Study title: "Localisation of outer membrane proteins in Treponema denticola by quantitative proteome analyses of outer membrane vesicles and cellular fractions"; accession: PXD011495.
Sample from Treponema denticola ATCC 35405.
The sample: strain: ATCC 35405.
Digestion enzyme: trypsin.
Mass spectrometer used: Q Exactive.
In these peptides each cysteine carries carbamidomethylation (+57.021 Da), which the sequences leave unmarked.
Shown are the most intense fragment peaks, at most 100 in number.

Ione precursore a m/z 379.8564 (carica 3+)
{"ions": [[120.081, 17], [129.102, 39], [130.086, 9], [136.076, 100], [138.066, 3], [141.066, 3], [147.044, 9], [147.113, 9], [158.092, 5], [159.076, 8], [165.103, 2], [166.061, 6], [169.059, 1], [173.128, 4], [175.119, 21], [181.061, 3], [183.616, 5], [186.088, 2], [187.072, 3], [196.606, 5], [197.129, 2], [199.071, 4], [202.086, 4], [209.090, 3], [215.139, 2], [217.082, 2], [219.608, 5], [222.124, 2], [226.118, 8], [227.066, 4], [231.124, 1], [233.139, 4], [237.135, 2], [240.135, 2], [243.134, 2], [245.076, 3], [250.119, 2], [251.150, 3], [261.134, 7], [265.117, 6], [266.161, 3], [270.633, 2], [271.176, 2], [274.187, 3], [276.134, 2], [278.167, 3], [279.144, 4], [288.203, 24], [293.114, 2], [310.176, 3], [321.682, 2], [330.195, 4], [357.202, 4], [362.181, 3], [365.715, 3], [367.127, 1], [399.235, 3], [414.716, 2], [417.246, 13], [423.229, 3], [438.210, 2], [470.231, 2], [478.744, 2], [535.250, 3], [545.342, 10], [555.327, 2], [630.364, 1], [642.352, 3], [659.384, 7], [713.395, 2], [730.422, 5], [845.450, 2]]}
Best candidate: YEDANKELR
Conf.: 99%
PTMs: none
Theoretical neutral mass: 1136.5462 Da
Matched intensity: 55%
Backbone bonds with an ion: 7 of 8
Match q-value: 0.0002
Protein: Protein-export membrane protein SecF (secF, Q73PW5)
Residues: 191-199
Measured neutral mass: 1136.547 Da
Residues the ladder does not order: Y1-E2
Explained peaks: 136.076 immonium Y; 288.203 y2; 175.119 y1; 417.246 y3; 545.342 y4; 159.076 int(DA-CO); 659.384 y5; 265.117 a2; 158.092 y1-NH3; 730.422 y6; 330.195 y5^2; 357.202 y6-NH3^2; 227.066 int(ED-H2O); 245.076 int(ED); 642.352 y5-NH3; 399.235 y3-H2O; 365.715 y6^2; 187.072 int(DA); 423.229 y7^2; 478.744 y8-H2O^2; 215.139 int(EL-CO); 414.716 y7-NH3^2; 217.082 int(ED-CO); 243.134 int(EL); 271.176 y2-NH3; 845.450 y7; 713.395 y6-NH3; 293.114 b2; 186.088 int(AN); 321.682 y5-NH3^2